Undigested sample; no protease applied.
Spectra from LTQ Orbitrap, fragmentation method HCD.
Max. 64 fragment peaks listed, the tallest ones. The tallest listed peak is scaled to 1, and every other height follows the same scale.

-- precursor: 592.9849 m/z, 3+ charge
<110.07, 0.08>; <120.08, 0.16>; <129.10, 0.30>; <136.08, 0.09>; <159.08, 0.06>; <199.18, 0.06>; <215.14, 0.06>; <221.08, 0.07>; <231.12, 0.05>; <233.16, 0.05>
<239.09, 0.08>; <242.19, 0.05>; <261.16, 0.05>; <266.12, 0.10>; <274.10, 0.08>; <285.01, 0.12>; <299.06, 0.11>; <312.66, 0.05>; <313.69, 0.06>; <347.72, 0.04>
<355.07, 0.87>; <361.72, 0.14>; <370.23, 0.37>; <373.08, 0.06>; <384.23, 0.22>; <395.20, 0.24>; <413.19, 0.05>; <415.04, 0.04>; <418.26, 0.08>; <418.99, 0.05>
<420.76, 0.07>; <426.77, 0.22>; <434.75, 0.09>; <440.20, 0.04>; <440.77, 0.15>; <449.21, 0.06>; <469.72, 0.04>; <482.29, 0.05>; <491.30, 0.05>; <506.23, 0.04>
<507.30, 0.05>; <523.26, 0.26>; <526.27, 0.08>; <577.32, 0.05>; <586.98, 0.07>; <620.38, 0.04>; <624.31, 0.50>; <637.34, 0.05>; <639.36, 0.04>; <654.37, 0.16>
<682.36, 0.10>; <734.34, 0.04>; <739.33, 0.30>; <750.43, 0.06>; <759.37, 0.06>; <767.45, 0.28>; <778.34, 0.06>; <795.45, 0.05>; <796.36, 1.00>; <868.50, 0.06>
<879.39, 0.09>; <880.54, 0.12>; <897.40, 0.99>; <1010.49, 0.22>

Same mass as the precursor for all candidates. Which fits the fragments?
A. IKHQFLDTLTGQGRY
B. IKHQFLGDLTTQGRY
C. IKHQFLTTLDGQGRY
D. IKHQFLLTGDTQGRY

Choice D, IKHQFLLTGDTQGRY.

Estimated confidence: 99%
Identified fragments:
ion	m/z
y3+	395.20
y4+	523.26
y5+	624.31
y5++	312.66
y6+	739.33
y7+	796.36
y8+	897.40
y8++	449.21
y9+	1010.49
b2+	242.19
b4+	507.30
b5+	654.37
b6+	767.45
b6++	384.23
b7+	880.54
b7++	440.77
b8++	491.30
b10++	577.32
y4-NH3+	506.23
y7-H2O+	778.34
y8-H2O+	879.39
y8-H2O++	440.20
y13-H2O++	759.37
b5-NH3+	637.34
b6-NH3+	750.43
b8-H2O++	482.29
precursor-H2O+++	586.98
TG internal	159.08
LT internal	215.14
FL-CO internal	233.16
FL internal	261.16
HQ internal	266.12
TGD internal	274.10
HQF internal	413.19
HQFL internal	526.27
imm H	110.07
imm F	120.08
imm Y	136.08